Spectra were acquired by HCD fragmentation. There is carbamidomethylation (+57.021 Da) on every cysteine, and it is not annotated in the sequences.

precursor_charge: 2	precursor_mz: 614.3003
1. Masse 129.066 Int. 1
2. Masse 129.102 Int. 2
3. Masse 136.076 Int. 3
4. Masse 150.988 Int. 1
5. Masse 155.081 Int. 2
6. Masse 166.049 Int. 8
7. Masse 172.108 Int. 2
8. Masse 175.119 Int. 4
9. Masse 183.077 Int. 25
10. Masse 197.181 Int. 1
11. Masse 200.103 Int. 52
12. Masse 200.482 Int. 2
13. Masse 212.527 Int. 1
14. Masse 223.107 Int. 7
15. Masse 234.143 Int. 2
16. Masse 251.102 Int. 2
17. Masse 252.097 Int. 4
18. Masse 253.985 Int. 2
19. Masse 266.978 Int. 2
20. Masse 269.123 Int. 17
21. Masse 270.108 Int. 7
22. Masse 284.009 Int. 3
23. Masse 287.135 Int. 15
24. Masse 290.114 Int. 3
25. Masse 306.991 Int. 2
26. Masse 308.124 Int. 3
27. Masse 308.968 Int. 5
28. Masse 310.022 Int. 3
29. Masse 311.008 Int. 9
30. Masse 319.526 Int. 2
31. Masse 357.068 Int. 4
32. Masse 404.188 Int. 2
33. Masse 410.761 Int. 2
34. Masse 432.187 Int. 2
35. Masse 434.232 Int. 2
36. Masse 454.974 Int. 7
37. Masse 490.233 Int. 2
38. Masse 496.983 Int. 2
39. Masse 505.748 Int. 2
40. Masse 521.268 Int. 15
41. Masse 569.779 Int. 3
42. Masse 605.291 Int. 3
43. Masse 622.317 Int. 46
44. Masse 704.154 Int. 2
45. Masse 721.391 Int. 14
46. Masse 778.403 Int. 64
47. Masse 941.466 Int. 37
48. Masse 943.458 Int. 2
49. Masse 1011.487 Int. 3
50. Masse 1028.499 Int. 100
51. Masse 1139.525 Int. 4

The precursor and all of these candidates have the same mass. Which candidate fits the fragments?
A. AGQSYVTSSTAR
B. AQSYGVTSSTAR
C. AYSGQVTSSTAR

Final answer: B, AQSYGVTSSTAR. Matches (b and y ions) = 6 for A, 9 for B and 5 for C.

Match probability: 0.99
Assigned peaks:
175.119 y1
434.232 y4
521.268 y5
622.317 y6
778.403 y8
941.466 y9
1028.499 y10
200.103 b2
287.135 b3
505.748 y10-H2O^2
1139.525 y11-NH3
569.779 y11-H2O^2
183.077 b2-NH3
269.123 b3-H2O
270.108 b3-NH3
432.187 b4-H2O
172.108 a2
605.291 precursor-H2O^2
223.107 int. SY-CO
251.102 int. SY
290.114 int. SYG-H2O
308.124 int. SYG
136.076 Imm-Y